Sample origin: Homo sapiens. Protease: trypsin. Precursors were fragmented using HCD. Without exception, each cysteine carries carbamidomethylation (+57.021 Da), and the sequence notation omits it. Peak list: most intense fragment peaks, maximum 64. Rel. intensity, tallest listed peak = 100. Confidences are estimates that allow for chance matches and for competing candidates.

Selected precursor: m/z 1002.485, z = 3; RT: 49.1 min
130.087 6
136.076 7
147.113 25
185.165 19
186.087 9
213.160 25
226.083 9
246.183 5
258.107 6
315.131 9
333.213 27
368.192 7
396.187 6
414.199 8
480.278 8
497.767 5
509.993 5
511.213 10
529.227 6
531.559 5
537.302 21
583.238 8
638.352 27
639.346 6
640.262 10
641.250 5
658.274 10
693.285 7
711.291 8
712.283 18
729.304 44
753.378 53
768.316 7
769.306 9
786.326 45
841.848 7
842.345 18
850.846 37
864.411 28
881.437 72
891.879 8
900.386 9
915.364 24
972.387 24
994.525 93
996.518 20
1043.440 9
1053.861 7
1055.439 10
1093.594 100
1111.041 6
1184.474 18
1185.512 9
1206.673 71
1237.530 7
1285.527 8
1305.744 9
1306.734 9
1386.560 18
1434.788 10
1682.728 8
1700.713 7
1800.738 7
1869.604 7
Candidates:
1. ENGLDEAGPGDETTGQEVIVIQDTGFSVK - 99%
Modified residues: none
Monoisotopic mass: 3004.4149 Da
Cleavages seen: 22 of 28
Species: Homo sapiens
Neutral mass: 3004.433 Da
Residues whose order the peaks leave open: E1-L4, P9-D11, G15-Q16
Peak annotations: {"130.09": "y1-17", "147.11": "y1", "185.17": "VI-28 internal", "186.09": "GQ internal", "213.16": "VI internal", "226.08": "b2-18", "246.18": "y2", "258.11": "QE internal", "315.13": "GQE internal", "333.21": "y3", "368.19": "y7-18^2", "396.19": "b4-18", "414.20": "b4", "480.28": "y4", "497.77": "y9^2", "511.21": "b5-18", "529.23": "b5", "537.30": "y5", "638.35": "y6", "640.26": "b6-18", "641.25": "b6-17", "658.27": "b6", "711.29": "b7-18", "712.28": "b7-17", "729.30": "b7", "753.38": "y7", "768.32": "b8-18", "769.31": "b8-17", "786.33": "b8", "864.41": "y8-17", "881.44": "y8", "994.53": "y9", "1055.44": "b11", "1093.59": "y10", "1184.47": "b12", "1206.67": "y11", "1285.53": "b13", "1305.74": "y12", "1386.56": "b14", "1434.79": "y13", "1700.71": "b17"}